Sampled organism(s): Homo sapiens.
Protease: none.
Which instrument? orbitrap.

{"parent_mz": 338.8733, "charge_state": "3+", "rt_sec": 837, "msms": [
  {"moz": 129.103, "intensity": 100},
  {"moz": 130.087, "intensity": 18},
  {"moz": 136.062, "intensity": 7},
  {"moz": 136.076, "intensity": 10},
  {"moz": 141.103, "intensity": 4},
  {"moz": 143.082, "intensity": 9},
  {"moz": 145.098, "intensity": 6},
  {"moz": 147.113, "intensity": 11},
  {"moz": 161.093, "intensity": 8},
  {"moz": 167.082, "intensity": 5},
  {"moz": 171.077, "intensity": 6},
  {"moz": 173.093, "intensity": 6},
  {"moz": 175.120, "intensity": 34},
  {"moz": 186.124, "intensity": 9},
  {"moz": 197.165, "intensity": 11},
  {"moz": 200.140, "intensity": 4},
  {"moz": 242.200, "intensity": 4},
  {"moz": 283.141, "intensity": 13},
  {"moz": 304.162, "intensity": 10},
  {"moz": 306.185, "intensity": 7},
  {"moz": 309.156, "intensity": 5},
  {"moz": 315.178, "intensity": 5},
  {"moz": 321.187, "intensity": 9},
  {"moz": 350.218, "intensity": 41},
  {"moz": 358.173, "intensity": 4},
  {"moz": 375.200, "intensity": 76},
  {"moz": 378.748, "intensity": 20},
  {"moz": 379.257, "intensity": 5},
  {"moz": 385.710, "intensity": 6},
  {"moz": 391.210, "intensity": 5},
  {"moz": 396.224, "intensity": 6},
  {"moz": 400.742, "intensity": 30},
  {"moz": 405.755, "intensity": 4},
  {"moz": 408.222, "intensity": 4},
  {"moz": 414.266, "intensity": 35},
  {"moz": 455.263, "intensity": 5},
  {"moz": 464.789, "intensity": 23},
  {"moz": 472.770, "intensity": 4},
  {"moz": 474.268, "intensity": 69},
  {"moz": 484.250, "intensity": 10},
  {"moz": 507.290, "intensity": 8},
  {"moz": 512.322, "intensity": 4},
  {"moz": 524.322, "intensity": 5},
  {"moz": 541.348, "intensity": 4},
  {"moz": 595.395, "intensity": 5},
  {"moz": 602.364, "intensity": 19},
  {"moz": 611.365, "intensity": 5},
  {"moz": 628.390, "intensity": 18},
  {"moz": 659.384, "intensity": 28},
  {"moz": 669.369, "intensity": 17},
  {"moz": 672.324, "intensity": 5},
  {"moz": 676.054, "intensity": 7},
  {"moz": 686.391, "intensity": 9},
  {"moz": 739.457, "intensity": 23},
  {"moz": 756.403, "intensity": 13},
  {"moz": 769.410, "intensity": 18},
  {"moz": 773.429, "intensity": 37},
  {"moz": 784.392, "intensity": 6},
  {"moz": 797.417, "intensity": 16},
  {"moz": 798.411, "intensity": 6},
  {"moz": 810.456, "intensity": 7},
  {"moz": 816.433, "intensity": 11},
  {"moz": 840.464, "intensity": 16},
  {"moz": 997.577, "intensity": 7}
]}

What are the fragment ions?
175.120 (y1 +R); 304.162 (y2 +E); 375.200 (y3 +A); 474.268 (y4 +V); 602.364 (y5 +K); 659.384 (y6 +G); 773.429 (y7 +N); 541.348 (b5); 358.173 (y3-17); 321.187 (y6-18^2); 756.403 (y7-17); 396.224 (b4-17); 524.322 (b5-17)

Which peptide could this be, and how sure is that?
#1 KINGKVAER, 0.99

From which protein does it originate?
Ribonucleoside-diphosphate reductase large subunit (RRM1, P23921), residues 158 to 166.

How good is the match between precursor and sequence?
Against the calculated m/z of 338.8733, the error is -0.1 ppm.